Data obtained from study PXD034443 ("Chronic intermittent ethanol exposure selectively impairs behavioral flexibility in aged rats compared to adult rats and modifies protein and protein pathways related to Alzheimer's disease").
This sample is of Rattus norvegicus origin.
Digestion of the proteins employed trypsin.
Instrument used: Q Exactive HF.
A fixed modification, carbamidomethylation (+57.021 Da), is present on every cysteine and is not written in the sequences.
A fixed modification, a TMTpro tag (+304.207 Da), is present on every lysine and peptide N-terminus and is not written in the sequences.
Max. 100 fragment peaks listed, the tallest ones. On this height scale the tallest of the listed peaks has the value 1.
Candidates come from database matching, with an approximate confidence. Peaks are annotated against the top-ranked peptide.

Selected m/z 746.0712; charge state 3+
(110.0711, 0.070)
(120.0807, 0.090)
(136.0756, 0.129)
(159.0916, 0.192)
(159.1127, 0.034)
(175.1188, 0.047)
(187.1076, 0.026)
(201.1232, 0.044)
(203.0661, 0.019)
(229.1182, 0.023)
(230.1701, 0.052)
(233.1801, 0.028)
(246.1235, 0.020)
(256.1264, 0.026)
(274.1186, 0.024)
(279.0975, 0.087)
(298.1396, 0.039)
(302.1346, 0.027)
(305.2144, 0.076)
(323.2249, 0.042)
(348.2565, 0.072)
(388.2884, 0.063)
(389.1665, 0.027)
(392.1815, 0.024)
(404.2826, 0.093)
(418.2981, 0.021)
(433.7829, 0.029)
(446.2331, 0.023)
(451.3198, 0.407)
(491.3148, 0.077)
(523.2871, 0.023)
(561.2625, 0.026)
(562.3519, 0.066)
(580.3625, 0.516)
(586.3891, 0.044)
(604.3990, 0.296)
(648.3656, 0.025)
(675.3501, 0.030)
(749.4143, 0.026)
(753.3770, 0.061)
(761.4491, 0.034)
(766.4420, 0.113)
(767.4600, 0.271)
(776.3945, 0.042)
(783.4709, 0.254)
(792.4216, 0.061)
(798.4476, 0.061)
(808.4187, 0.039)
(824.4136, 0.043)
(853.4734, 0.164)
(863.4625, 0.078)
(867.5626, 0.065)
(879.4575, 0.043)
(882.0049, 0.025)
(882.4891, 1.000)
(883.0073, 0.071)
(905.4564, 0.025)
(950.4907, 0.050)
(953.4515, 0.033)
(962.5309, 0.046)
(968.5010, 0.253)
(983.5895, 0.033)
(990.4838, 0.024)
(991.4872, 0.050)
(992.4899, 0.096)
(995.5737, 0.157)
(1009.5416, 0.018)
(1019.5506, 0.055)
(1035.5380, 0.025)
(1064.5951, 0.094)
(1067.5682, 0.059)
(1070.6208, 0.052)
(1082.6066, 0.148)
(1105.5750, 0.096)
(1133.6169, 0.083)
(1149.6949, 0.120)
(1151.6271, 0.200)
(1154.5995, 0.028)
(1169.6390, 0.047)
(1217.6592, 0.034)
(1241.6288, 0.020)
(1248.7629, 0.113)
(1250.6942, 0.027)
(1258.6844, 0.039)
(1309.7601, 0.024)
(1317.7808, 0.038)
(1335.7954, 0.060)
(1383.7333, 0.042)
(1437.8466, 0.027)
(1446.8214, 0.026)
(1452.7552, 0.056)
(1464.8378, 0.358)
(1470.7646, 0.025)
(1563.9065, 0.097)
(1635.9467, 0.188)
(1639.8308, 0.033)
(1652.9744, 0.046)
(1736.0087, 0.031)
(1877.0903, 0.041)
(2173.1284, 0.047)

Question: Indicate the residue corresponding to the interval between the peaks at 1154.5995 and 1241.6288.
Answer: Delta = 87.0293; match: serine (S) (residue mass 87.0320).

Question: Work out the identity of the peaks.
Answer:
882.4891 b5
580.3625 y2
451.3198 y1
604.3990 b3
767.4600 b4
968.5010 y5
1151.6271 b8-H2O
159.0916 Imm-W
853.4734 y4
995.5737 b6
1082.6066 b7
136.0756 Imm-Y
766.4420 y3
1064.5951 b7-H2O
404.2826 b1
279.0975 internal YD
491.3148 b2
305.2144 tag ion
562.3519 y2-H2O
1067.5682 y6
1452.7552 b11-H2O
950.4907 y5-H2O
1169.6390 b8
201.1232 internal SL
586.3891 b3-H2O
1383.7333 b10
159.1127 internal SV-CO
1154.5995 y7
389.1665 internal SSVD
302.1346 internal SVD
1250.6942 b9-H2O
749.4143 y3-NH3
187.1076 internal SV
1470.7646 b11
392.1815 internal LYD
274.1186 internal SW
229.1182 internal DL
246.1235 internal SW-CO
1241.6288 y8
203.0661 internal DS

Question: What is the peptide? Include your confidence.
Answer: VSLYDLSSVDSWEK
Confidence in the match: very strong, 99%